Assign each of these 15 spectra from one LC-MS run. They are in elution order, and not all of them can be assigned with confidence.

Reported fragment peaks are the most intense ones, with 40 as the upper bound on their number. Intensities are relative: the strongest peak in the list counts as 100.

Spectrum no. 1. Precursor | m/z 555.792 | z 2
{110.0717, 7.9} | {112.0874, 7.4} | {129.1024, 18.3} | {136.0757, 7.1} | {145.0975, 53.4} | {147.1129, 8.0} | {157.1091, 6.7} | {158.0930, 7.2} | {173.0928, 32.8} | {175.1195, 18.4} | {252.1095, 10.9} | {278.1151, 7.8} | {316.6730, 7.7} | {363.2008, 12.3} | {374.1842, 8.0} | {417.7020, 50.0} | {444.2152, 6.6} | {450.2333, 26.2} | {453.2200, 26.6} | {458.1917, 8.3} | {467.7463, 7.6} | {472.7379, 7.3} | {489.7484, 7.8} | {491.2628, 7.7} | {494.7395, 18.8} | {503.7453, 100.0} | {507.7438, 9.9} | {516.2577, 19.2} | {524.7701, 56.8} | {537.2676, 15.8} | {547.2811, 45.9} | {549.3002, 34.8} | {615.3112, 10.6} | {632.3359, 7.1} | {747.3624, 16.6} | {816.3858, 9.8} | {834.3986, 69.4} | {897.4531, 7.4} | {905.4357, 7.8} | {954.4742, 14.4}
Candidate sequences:
  RGESGKSPHR, 80%
Peak identities:
  110.0717 immonium H
  112.0874 immonium R-17
  157.1091 y1-18
  158.0930 y1-17
  175.1195 y1
  547.2811 parent-17^2
  615.3112 b6
  897.4531 y8
  954.4742 y9

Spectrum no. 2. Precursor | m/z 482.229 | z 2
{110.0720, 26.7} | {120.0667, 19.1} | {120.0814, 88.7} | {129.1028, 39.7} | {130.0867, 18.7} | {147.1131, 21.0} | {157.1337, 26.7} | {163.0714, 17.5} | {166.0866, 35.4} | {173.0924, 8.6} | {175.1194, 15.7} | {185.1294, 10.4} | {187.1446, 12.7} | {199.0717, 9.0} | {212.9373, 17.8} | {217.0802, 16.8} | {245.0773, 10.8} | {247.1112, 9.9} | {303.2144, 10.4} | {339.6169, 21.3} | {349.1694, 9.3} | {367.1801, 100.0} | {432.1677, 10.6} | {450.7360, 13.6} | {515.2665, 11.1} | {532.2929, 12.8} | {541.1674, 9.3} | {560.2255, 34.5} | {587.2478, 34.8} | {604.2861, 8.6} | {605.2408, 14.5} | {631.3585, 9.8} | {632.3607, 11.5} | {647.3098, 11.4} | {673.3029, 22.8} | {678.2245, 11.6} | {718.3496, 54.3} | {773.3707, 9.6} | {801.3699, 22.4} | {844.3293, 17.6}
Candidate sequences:
  SESQQQTR, 45%
Peak identities:
  175.1194 y1
  199.0717 b2-18
  217.0802 b2
  432.1677 b4
  560.2255 b5

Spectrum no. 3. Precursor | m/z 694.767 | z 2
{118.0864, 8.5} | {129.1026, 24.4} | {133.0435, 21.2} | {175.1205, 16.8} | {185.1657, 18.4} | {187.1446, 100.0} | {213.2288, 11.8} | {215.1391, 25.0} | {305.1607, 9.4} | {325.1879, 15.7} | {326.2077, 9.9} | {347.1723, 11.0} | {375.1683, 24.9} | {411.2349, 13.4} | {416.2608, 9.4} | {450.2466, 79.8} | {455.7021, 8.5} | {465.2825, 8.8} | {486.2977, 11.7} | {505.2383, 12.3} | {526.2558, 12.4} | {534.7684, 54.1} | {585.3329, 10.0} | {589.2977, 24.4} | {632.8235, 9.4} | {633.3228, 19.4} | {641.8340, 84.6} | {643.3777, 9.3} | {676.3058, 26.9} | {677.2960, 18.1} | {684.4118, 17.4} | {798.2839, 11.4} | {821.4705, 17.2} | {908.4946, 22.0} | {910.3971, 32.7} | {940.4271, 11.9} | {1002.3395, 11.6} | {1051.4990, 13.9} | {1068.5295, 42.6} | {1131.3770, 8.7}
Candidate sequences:
  TGVEGM[Oxidation]SC[Carbamidomethyl]DTC[Carbamidomethyl]R, 65%
Peak identities:
  133.0435 immonium C(cam)
  175.1205 y1
  798.2839 y6
  1002.3395 y8
  1131.3770 y9

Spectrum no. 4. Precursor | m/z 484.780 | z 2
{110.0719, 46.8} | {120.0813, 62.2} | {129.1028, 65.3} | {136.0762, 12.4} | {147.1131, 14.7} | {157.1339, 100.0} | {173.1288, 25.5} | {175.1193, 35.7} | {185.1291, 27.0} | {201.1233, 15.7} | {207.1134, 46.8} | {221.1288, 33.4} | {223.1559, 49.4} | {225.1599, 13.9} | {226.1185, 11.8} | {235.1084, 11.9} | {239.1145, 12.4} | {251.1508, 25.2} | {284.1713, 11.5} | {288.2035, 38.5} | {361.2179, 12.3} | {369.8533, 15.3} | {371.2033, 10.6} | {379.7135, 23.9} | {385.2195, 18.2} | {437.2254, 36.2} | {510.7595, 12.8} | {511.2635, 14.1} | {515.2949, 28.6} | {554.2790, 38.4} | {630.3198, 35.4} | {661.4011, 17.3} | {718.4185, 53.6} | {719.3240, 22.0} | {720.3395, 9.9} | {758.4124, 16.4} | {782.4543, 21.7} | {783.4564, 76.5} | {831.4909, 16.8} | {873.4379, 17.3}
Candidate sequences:
  HILTTDLR, 65%
Peak identities:
  110.0719 immonium H
  175.1193 y1
  223.1559 a2
  251.1508 b2
  288.2035 y2
  385.2195 y3-18
  831.4909 y7

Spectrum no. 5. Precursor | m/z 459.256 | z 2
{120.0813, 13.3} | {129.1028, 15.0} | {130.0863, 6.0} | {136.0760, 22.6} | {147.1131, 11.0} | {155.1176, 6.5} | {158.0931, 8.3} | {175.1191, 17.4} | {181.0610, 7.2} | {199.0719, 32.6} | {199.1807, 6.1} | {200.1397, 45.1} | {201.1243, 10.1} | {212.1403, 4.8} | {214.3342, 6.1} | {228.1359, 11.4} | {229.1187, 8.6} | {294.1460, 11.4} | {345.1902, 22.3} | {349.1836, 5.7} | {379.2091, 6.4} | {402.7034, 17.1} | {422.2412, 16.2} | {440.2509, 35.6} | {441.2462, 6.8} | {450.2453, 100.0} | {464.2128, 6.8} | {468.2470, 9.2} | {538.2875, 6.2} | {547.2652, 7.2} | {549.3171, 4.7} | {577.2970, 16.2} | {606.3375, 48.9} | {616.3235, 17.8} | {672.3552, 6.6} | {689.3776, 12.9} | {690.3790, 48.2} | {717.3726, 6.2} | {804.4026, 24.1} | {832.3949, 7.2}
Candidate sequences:
  VQLLDSSR, 85%
Chemical formula: C38H68N12O14
Cleavages seen: 5 of 7
Peak identities:
  158.0931 y1-17
  175.1191 y1
  200.1397 a2
  228.1359 b2
  349.1836 y3
  450.2453 parent-18^2
  464.2128 y4
  577.2970 y5
  690.3790 y6

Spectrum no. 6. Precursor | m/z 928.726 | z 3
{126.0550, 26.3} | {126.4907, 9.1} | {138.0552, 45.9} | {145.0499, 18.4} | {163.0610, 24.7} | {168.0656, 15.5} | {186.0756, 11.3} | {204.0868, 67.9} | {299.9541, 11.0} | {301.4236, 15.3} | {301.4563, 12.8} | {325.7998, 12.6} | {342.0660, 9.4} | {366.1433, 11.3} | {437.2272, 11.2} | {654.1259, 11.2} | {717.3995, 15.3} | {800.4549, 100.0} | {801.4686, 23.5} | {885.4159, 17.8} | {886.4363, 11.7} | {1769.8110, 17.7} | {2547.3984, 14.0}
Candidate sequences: none found

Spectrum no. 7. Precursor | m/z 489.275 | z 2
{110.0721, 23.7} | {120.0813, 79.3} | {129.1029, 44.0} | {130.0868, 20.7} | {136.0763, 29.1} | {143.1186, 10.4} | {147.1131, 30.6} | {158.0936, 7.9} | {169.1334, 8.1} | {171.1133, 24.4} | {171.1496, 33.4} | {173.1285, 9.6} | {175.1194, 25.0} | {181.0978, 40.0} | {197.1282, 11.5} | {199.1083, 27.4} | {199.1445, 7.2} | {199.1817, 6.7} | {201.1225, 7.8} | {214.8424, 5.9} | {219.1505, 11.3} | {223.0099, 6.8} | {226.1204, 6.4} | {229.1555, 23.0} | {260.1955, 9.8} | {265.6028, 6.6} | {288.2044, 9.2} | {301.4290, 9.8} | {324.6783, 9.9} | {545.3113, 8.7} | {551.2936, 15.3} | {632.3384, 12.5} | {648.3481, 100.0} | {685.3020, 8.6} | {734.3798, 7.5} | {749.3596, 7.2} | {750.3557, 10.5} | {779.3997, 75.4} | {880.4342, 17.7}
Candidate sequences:
  VVFSQEIR, 85%
Chemical formula: C44H72N12O13
Cleavages seen: 5 of 7
Peak identities:
  120.0813 immonium F
  158.0936 y1-17
  171.1496 a2
  175.1194 y1
  199.1445 b2
  288.2044 y2
  545.3113 y4
  632.3384 y5
  779.3997 y6

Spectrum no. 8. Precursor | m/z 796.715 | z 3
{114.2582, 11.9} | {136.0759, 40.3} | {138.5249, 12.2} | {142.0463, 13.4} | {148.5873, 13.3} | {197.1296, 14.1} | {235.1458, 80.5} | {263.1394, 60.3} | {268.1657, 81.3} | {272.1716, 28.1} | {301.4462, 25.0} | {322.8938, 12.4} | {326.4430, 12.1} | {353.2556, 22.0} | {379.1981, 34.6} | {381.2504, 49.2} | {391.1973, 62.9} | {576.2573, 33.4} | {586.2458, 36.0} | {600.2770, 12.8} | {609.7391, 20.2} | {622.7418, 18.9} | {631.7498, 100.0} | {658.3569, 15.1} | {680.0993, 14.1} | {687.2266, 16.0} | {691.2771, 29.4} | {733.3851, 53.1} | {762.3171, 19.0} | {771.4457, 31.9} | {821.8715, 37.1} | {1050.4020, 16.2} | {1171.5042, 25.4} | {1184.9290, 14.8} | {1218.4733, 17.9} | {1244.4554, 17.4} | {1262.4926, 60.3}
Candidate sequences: no confident match

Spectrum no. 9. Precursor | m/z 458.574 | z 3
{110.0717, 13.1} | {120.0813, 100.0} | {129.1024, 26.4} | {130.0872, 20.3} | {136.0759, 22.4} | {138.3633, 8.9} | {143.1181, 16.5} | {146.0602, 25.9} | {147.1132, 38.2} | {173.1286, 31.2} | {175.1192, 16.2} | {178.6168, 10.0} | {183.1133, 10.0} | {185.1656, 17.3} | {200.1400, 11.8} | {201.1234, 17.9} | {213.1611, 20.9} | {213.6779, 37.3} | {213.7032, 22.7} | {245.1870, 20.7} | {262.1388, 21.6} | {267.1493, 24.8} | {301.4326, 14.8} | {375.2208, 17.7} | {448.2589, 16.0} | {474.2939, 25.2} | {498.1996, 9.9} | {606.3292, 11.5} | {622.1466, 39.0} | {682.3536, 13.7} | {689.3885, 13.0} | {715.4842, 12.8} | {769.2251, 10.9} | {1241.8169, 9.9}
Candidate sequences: not identified

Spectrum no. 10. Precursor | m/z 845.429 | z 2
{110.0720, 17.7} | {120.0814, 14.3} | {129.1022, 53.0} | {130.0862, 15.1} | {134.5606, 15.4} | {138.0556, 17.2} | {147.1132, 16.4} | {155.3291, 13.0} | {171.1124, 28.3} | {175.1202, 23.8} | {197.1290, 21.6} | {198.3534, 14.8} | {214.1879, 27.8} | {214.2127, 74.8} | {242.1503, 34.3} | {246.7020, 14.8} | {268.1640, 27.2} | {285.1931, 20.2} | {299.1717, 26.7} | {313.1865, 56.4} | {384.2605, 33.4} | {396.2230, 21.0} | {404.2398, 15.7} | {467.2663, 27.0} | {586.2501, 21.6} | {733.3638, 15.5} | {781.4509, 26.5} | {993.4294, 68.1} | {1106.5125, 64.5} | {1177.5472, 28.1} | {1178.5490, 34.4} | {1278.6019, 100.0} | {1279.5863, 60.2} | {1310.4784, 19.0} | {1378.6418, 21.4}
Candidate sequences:
  LGAAVTAIC[Carbamidomethyl]QDSENIK, 99%
Chemical formula: C70H120N20O26S
Cleavages seen: 8 of 15
Peak identities:
  129.1022 y1-18
  130.0862 y1-17
  147.1132 y1
  171.1124 b2
  242.1503 b3
  285.1931 a4
  299.1717 internal GAAV
  313.1865 b4
  993.4294 y8
  1106.5125 y9
  1177.5472 y10
  1178.5490 y10 iso1
  1278.6019 y11

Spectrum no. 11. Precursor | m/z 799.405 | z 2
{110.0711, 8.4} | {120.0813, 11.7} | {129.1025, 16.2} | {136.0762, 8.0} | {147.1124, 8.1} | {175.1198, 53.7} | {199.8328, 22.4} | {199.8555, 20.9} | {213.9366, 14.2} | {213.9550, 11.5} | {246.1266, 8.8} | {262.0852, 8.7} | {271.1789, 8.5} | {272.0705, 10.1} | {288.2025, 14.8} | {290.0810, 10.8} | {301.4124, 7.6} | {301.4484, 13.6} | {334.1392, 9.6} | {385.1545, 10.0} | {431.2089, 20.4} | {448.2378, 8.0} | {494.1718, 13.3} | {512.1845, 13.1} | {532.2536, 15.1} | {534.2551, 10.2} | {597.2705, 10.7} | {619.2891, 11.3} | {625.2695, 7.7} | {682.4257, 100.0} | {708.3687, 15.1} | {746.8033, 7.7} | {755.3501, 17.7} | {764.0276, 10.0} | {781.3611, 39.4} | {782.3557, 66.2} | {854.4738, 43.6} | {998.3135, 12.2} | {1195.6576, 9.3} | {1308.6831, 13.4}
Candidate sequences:
  EC[Carbamidomethyl]LNNIGDPSPLIR, 90%
Chemical formula: C67H112N20O23S
Cleavages seen: 6 of 13
Peak identities:
  175.1198 y1
  262.0852 a2
  271.1789 y2-17
  272.0705 b2-18
  288.2025 y2
  290.0810 b2
  385.1545 b3-18
  682.4257 y6
  854.4738 y8
  1195.6576 y11

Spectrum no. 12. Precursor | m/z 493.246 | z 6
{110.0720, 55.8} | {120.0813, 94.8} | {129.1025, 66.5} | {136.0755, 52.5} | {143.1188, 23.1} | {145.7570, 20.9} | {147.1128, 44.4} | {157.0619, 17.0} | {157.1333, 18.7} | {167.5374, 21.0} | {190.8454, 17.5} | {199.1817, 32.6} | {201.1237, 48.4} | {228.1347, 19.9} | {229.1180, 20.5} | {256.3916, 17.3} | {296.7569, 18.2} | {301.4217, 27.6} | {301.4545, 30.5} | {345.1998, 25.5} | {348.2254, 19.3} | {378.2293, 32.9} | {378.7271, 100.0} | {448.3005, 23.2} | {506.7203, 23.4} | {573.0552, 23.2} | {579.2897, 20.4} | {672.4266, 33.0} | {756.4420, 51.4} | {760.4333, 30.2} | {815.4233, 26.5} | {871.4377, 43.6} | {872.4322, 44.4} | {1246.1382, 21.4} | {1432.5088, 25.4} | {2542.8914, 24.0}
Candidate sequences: not identified

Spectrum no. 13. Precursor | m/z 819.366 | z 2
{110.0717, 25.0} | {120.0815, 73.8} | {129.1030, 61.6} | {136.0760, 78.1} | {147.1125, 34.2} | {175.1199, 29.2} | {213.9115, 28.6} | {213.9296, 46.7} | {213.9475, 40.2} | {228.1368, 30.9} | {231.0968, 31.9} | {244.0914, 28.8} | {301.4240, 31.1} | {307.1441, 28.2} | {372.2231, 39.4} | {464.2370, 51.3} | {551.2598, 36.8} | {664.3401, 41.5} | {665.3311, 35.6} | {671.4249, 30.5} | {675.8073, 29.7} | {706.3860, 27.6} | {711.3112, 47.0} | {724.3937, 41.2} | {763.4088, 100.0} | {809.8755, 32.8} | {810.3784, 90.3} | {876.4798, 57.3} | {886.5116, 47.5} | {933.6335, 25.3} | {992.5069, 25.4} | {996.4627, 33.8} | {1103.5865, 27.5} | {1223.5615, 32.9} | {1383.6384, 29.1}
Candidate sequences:
  TEGPQEWVFQEC[Carbamidomethyl]K, 98%
Chemical formula: C72H104N18O24S
Cleavages seen: 7 of 12
Peak identities:
  120.0815 immonium F
  129.1030 y1-18
  147.1125 y1
  231.0968 b2
  307.1441 y2
  675.8073 y10^2
  711.3112 y5
  810.3784 y6
  996.4627 y7

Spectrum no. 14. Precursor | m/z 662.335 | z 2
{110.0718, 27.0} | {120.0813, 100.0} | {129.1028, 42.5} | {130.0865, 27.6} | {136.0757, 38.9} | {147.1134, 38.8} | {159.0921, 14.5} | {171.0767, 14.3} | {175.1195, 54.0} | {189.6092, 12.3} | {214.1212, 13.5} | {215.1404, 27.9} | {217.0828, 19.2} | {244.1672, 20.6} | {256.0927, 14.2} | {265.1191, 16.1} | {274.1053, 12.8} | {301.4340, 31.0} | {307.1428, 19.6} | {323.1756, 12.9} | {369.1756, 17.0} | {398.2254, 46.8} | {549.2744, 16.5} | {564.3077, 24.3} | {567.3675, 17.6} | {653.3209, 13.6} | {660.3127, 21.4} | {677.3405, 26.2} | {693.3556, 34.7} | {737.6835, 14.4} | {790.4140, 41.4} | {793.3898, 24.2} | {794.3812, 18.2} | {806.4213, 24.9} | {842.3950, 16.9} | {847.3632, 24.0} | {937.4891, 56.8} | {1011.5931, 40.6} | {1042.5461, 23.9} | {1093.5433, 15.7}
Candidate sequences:
  EGSIFIQELC[Carbamidomethyl]K, 99%
Chemical formula: C58H94N14O19S
Cleavages seen: 7 of 10
Peak identities:
  120.0813 immonium F
  129.1028 y1-18
  130.0865 y1-17
  147.1134 y1
  256.0927 b3-18
  274.1053 b3
  307.1428 y2
  369.1756 b4-18
  549.2744 y4
  653.3209 parent-18^2
  660.3127 y5-17
  677.3405 y5
  790.4140 y6
  937.4891 y7

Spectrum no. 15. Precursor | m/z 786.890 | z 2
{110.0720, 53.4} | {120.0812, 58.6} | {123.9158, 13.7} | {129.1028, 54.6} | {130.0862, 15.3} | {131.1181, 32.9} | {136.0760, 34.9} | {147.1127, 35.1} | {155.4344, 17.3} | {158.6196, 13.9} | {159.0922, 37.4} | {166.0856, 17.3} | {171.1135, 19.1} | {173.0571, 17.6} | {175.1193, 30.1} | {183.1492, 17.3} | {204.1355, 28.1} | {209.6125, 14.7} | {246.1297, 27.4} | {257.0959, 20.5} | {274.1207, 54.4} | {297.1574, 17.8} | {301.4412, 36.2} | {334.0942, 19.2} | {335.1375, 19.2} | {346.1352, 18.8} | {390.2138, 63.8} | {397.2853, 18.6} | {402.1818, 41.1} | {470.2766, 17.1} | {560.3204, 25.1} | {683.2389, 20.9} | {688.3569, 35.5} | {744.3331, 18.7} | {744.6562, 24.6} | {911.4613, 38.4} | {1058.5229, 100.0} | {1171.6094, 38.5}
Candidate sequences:
  LC[Carbamidomethyl]QIFSDLNATYK, 90%
Chemical formula: C70H109N17O22S
Cleavages seen: 5 of 12
Peak identities:
  120.0812 immonium F
  129.1028 y1-18
  130.0862 y1-17
  136.0760 immonium Y
  147.1127 y1
  246.1297 a2
  274.1207 b2
  402.1818 b3
  911.4613 y8
  1058.5229 y9
  1171.6094 y10

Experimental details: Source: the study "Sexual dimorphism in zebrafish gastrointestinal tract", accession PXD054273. Species: Danio rerio. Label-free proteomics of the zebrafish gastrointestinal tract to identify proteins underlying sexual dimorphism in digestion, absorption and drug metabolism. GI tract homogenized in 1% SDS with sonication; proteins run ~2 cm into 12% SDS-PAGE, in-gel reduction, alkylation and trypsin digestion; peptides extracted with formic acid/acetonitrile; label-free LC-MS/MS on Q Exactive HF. Sample conditions: material: gastrointestinal tract. Protease used: trypsin. The measurements used Q Exactive HF as the mass spectrometer and HCD for fragmentation.